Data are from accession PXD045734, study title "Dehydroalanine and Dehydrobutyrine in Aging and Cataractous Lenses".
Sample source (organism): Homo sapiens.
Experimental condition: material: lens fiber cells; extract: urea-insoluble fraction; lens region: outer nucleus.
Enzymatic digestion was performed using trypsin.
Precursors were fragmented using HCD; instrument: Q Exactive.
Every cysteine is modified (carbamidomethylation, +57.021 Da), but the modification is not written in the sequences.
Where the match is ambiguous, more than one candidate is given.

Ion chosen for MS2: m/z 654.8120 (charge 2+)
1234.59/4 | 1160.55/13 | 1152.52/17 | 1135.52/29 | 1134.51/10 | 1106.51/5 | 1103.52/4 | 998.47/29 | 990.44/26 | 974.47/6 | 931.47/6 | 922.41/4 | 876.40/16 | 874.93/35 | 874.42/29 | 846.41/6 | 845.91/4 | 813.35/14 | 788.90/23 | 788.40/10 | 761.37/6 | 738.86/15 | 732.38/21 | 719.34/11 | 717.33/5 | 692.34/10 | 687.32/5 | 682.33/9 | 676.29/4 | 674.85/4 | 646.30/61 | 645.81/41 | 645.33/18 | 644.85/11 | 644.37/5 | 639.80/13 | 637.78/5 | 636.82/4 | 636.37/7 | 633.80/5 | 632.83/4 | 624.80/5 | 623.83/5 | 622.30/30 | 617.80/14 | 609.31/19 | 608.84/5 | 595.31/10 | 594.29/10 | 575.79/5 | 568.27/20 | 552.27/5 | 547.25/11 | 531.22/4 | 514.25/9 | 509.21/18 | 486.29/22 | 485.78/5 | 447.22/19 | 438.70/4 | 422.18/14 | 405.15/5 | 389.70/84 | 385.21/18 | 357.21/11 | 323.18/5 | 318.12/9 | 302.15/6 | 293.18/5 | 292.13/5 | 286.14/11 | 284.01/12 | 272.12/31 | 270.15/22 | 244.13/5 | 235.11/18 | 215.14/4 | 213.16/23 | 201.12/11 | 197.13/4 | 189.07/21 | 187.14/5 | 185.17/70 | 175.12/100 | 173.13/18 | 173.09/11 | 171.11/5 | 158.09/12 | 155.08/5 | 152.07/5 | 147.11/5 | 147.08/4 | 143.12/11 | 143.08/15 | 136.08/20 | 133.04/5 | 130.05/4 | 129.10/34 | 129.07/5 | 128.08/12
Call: MGLNDRLSSCR
Probability: 99%
Chemical formula: C50H89N19O18S2 | Calculated monoisotopic mass: 1307.6074 Da | Error: +1.5 ppm | Backbone bonds with an ion: 9 of 10 | Species: Homo sapiens | Observed mass: 1307.609 Da | Termini: one end was not made by the enzyme | Residues whose order the peaks leave open: M1-G2
Labelled peaks: 133.04 (Imm-C(cam)) | 158.09 (y1-NH3) | 175.12 (y1) | 189.07 (b2) | 302.15 (b3) | 318.12 (y2-NH3) | 389.70 (y6++) | 405.15 (y3-NH3) | 422.18 (y3) | 438.70 (y7-NH3++) | 447.22 (y7++) | 509.21 (y4) | 531.22 (b5) | 552.27 (y9-NH3++) | 622.30 (y5) | 645.81 (precursor-H2O++) | 646.30 (precursor-NH3++) | 687.32 (b6) | 761.37 (y6-NH3) | 876.40 (y7-NH3) | 974.47 (b9) | 990.44 (y8-NH3) | 1103.52 (y9-NH3) | 1106.51 (a10) | 1134.51 (b10) | 1160.55 (y10-NH3)